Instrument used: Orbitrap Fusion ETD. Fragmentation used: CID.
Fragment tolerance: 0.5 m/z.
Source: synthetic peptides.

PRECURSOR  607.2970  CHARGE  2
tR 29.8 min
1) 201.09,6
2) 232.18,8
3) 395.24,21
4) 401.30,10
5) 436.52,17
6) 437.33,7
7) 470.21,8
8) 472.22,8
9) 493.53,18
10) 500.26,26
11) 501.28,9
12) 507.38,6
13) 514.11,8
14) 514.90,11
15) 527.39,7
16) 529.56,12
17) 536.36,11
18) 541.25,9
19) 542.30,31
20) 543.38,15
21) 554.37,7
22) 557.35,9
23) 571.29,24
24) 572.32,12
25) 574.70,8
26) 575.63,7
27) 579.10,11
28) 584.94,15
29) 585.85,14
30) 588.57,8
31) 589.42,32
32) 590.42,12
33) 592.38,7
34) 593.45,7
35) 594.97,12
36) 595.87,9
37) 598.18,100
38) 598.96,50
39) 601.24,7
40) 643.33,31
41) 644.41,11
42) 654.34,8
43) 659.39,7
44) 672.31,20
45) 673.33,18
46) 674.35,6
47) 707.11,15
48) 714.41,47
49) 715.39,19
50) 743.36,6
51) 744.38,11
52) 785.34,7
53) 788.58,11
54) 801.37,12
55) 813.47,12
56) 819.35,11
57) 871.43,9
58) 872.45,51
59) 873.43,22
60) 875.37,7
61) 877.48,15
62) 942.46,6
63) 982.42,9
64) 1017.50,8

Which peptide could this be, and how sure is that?
- AAEEVATFYGR (confidence 99%)

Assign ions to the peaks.
232.18 -> y2, 395.24 -> y3, 401.30 -> b4, 500.26 -> b5, 501.28 -> b5 isotope, 527.39 -> y9-H2O^2+, 536.36 -> y9^2+, 542.30 -> y4, 543.38 -> y4 isotope, 571.29 -> b6, 572.32 -> b6 isotope, 598.18 -> precursor-H2O^2+, 643.33 -> y5, 644.41 -> y5 isotope, 654.34 -> b7-H2O, 672.31 -> b7, 714.41 -> y6, 715.39 -> y6 isotope, 801.37 -> b8-H2O, 813.47 -> y7, 819.35 -> b8, 942.46 -> y8, 982.42 -> b9